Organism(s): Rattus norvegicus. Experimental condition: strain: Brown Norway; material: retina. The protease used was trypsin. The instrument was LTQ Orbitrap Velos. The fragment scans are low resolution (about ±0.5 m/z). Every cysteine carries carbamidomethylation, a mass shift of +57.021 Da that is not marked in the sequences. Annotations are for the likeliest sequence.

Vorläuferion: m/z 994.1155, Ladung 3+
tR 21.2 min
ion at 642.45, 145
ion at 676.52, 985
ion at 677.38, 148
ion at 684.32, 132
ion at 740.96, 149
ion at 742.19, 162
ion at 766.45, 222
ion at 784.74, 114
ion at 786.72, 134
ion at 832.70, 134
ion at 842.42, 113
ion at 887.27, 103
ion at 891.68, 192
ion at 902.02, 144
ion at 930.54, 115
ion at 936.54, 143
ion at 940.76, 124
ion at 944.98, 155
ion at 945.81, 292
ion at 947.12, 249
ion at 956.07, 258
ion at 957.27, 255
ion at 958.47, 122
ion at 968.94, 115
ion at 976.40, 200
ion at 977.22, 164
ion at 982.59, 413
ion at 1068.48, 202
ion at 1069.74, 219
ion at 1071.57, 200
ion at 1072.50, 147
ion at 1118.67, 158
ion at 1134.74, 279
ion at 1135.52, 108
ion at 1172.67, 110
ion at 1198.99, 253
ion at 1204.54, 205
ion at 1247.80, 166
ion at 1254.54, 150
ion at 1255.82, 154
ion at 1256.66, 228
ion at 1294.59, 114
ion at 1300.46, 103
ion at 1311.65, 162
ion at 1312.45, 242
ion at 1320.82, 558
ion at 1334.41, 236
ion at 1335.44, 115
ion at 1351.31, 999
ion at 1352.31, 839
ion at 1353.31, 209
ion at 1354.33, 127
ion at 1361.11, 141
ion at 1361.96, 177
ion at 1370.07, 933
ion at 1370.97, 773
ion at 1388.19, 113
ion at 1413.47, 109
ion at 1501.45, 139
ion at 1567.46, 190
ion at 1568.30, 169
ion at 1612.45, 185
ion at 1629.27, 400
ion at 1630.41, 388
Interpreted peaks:
- y12²⁺, 676.52
- y13²⁺, 740.96
- y14²⁺, 784.74
- b7, 842.42
- y9, 1068.48
- y19²⁺, 1069.74
- b9, 1071.57
- b9 M+1, 1072.50
- y20²⁺, 1134.74
- b21²⁺, 1172.67
- y21²⁺, 1198.99
- y11, 1254.54
- y22²⁺, 1255.82
- b11, 1300.46
- y23²⁺, 1320.82
- y12-NH3, 1334.41
- y12-NH3 M+1, 1335.44
- y12, 1351.31
- y12 M+1, 1352.31
- y24²⁺, 1370.07
- b12, 1413.47
- y14, 1567.46
- y14 M+1, 1568.30
Possible peptides:
- IKVENEENDQTLSEPGESSKEENCSK | 99%
Modified residues: only the fixed ones | Elemental formula: C119H194N34O53S | Monoisotopic mass: 2979.3251 Da | Precursor mass error: -0.2 ppm | Intensity explained: 47%